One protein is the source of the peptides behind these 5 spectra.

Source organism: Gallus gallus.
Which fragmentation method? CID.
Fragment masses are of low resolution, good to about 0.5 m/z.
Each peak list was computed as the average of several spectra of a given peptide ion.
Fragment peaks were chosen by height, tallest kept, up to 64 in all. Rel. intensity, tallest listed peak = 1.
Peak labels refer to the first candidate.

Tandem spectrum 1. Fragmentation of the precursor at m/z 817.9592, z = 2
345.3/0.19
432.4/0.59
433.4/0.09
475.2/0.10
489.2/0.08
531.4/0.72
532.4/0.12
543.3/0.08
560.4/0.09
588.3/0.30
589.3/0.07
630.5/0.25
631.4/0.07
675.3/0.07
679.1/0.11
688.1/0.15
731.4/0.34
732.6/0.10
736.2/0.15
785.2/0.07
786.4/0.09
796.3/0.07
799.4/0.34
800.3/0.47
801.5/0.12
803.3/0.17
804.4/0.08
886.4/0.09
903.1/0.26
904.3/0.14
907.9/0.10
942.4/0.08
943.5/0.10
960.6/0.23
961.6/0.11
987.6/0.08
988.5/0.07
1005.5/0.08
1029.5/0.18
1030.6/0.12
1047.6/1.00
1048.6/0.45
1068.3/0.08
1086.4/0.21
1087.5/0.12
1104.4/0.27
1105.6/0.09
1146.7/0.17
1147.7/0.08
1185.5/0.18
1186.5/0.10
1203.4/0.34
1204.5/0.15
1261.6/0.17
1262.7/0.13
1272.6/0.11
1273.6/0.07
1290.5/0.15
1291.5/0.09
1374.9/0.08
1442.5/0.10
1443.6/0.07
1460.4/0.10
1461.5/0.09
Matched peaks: y3 = 345.3, y4 = 432.4, y5 = 531.4, y6 = 630.5, y7 = 731.4, y9 = 960.6, y10 = 1047.6, y11 = 1146.7, y12 = 1261.6, y13 = 1374.9, y13^2 = 688.1, b4 = 489.2, b5 = 588.3, b6 = 675.3, b7 = 803.3, b9 = 1005.5, b10 = 1104.4, b11 = 1203.4, b12 = 1290.5, y9-18 = 942.4, y9-17 = 943.5, y10-18 = 1029.5, b7-18 = 785.2, b7-17 = 786.4, b8-18 = 886.4, b9-18 = 987.6, b10-18 = 1086.4, b11-18 = 1185.5, b12-18 = 1272.6, a5 = 560.4, y4+i = 433.4, y5+i = 532.4, b5+i = 589.3, y7+i = 732.6, b7+i = 804.4, y9+i = 961.6, y10-18+i = 1030.6, y10+i = 1048.6, b10+i = 1105.6, y11+i = 1147.7, b11-18+i = 1186.5, b11+i = 1204.5, y12+i = 1262.7, b12+i = 1291.5
Sequence: FLLDVSQTTVVSGIR
P(correct): 99%

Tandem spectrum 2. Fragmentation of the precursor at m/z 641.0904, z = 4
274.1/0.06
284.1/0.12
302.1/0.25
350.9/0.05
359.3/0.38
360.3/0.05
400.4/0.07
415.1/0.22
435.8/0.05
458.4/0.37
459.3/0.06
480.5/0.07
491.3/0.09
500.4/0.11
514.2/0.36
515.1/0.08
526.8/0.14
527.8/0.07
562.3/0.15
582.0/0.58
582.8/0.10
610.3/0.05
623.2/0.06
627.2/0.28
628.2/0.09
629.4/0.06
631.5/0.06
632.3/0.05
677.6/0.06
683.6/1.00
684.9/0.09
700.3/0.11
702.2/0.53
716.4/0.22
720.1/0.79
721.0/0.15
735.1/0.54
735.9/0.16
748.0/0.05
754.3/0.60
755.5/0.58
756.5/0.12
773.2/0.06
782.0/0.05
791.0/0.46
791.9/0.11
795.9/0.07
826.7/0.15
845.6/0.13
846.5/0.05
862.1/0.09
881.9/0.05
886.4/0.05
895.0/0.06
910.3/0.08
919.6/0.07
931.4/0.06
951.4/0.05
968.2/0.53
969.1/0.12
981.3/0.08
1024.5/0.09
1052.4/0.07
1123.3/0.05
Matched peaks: y3 = 359.3, y4 = 458.4, y6^2 = 350.9, y7^2 = 400.4, y8^2 = 435.8, y9^2 = 500.4, y10^2 = 582.0, y12^2 = 720.1, y14^2 = 791.0, y15^2 = 826.7, y16^2 = 862.1, y17^2 = 919.6, y18^2 = 968.2, y19^3 = 683.6, y20^3 = 716.4, y21^3 = 754.3, b2 = 302.1, b3 = 415.1, b4 = 514.2, b5 = 627.2, b8 = 910.3, b9 = 981.3, b10^2 = 526.8, b11^2 = 562.3, b16^2 = 881.9, b17^2 = 931.4, b2-18 = 284.1, a2 = 274.1, b9^2 or y9-18^2 = 491.3, y6 or b13^2 = 700.3, y19^2 or a10 = 1024.5, y3+i = 360.3, y4+i = 459.3, b4+i = 515.1, b5+i = 628.2
Sequence: DWLVIPDAAAAYIYEAVNKVSPR
P(correct): 99%

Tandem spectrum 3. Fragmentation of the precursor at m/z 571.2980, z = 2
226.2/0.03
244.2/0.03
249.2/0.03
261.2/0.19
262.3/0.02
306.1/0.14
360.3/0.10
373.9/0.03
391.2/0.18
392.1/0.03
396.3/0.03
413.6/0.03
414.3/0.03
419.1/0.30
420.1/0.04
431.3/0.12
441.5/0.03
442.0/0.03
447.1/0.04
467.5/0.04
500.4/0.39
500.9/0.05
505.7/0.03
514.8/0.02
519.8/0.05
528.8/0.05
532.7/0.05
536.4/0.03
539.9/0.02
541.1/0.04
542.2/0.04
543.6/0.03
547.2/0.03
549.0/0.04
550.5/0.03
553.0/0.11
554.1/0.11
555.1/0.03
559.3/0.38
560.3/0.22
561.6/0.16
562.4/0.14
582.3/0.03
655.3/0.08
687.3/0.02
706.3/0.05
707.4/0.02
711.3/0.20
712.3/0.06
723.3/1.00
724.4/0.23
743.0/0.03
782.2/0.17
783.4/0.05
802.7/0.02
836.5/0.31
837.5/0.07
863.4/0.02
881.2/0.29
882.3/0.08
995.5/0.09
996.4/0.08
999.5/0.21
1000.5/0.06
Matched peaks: y2 = 261.2, y3 = 360.3, y4 = 431.3, y6 = 723.3, y7 = 836.5, y8 = 999.5, y8^2 = 500.4, b3 = 306.1, b4 = 419.1, b5 = 582.3, b6 = 711.3, b7 = 782.2, b8 = 881.2, b9 = 995.5, y2-17 = 244.2, y4-17 = 414.3, y5-18 = 542.2, y6-17 = 706.3, b8-18 = 863.4, a4 = 391.2, b4+i = 420.1, y6-17+i = 707.4, b6+i = 712.3, y6+i = 724.4, y7+i = 837.5, b8+i = 882.3, y8+i = 1000.5
Sequence: AAYIYEAVNK
P(correct): 99%

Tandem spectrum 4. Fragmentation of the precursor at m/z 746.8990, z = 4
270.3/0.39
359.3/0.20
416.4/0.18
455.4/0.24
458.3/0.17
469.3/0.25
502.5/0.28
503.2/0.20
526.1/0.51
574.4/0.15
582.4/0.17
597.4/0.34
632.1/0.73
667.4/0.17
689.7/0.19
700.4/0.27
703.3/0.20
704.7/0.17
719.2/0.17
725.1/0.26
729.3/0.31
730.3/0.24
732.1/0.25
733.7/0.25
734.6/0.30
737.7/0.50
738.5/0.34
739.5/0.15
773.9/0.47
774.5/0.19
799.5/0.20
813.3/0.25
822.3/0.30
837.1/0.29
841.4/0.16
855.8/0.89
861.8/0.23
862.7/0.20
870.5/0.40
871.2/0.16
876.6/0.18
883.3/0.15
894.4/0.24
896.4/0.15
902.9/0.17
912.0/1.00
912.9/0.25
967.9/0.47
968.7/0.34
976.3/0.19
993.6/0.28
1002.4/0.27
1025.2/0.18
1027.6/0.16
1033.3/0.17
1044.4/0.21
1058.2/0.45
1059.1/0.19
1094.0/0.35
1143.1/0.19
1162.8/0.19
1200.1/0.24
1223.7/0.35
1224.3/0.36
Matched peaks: y3 = 359.3, y4 = 458.3, y6 = 700.4, y7 = 799.5, y8 = 870.5, y10 = 1162.8, y18^2 = 967.9, y22^2 = 1223.7, b4^2 = 270.3, b7^2 = 469.3, b8^2 = 526.1, b9^2 = 574.4, b10^2 = 632.1, b11^2 = 667.4, b14^2 = 773.9, b15^2 = 855.8, b16^2 = 912.0, b17^2 = 993.6, b18^2 = 1058.2, b19^2 = 1094.0, b20^2 = 1143.1, b21^2 = 1200.1
Sequence: E[Glu->pyro-Glu]RRDWLVIPDAAAAYIYEAVNKVSPR
P(correct): 99%

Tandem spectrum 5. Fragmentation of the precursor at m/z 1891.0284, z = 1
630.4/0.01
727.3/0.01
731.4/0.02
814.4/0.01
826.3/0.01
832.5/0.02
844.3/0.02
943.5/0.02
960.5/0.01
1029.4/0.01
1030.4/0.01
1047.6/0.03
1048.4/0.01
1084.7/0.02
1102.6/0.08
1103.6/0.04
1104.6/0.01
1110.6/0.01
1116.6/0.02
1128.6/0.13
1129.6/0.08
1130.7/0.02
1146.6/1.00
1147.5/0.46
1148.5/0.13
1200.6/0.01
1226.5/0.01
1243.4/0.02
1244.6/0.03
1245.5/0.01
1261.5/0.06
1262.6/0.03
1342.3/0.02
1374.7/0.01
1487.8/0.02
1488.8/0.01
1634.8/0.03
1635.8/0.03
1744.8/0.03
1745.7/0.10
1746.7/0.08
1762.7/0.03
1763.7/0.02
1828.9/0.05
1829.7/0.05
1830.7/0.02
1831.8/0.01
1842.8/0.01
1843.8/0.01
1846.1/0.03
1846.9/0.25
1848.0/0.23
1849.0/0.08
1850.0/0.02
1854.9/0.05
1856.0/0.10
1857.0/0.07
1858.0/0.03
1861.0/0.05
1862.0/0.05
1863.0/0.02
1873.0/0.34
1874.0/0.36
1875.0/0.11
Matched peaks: y10 = 1047.6, y11 = 1146.6, y14 = 1487.8, y15 = 1634.8, y11-18 = 1128.6, p-18 = 1873.0, y10+i = 1048.4, y11-18+i = 1129.6, y11+i = 1147.5, y14+i = 1488.8, y15+i = 1635.8
Sequence: AGQFLLDVSQTTVVSGIR
P(correct): 99%

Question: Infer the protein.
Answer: Apovitellenin-1 (P02659).

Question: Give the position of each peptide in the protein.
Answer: ERRDWLVIPDAAAAYIYEAVNKVSPR (31-56), DWLVIPDAAAAYIYEAVNKVSPR (34-56), AAYIYEAVNK (43-52), AGQFLLDVSQTTVVSGIR (57-74), FLLDVSQTTVVSGIR (60-74).

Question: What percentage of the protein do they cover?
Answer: 42%, that is 44 of 106 residues.